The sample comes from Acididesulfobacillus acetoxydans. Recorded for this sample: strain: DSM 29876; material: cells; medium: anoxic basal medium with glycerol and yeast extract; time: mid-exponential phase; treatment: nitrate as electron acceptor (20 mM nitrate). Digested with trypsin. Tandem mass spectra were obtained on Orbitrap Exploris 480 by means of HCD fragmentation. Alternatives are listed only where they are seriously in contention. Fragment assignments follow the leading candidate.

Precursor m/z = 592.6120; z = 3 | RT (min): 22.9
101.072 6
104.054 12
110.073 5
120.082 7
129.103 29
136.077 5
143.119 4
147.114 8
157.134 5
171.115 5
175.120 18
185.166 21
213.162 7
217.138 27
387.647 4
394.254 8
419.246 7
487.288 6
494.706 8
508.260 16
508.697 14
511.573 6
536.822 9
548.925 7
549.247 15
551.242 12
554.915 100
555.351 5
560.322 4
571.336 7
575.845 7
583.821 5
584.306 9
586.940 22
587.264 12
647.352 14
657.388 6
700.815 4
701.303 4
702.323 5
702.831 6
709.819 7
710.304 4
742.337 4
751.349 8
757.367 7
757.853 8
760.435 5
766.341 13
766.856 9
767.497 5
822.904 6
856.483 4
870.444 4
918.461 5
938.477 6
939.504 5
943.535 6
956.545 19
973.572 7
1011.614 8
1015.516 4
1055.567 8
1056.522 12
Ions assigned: 560.322 = y5, 647.352 = y6 +S, 760.435 = y7 +L, 702.323 = y12^2, 766.341 = y13^2 +Q, 822.904 = y14^2 +I, 856.483 = y8-18, 757.853 = y13-17^2, 217.138 = a2, 586.940 = precursor-17^3, 101.072 = imm Q, 104.054 = imm M, 136.077 = imm Y
Shortlist:
* MIQYAEQNLSSGQRI plus a potassium ion in place of a proton (+37.956 Da), site not determined (40%)
* none of these (60%)
Neutral mass: 1774.814 Da